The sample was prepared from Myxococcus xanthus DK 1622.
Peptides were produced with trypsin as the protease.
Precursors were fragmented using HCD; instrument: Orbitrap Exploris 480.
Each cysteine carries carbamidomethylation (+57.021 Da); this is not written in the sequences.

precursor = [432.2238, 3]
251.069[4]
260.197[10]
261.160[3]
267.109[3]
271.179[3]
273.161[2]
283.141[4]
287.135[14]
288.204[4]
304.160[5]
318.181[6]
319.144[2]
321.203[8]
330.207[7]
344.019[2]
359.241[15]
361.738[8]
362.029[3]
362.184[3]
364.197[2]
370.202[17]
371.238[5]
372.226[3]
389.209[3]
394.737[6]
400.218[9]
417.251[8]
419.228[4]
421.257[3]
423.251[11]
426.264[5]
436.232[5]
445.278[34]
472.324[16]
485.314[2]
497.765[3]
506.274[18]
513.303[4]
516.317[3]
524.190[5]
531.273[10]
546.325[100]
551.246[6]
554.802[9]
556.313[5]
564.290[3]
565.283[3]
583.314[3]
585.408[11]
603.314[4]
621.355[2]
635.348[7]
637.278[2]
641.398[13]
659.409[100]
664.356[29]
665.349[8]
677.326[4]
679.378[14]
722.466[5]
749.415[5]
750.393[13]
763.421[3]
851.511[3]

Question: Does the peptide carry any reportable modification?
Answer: No modification to report.

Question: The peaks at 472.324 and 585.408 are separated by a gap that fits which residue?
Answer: For a gap of 113.084, the match is leucine or isoleucine (L/I), with residue mass 113.084.

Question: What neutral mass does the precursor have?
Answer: The expression (m/z − 1.00728) × 3 evaluates to 1293.650 Da.

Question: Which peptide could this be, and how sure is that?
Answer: EGPCEHLLALR
Confidence in the match: 99%

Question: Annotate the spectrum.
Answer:
271.179	y2-NH3
288.204	y2
359.241	y3
361.738	y6 2+
370.202	y9 3+
389.209	y10 3+
417.251	y7-H2O 2+
426.264	y7 2+
472.324	y4
497.765	y8-NH3 2+
506.274	y8 2+
554.802	y9 2+
583.314	y10 2+
585.408	y5
722.466	y6
851.511	y7
Probable second peptide in the scan: GFLTGQIK (2+), giving y2 260.197, b3 318.181, b4 419.228, y4 445.278, y5 546.325, y6 659.409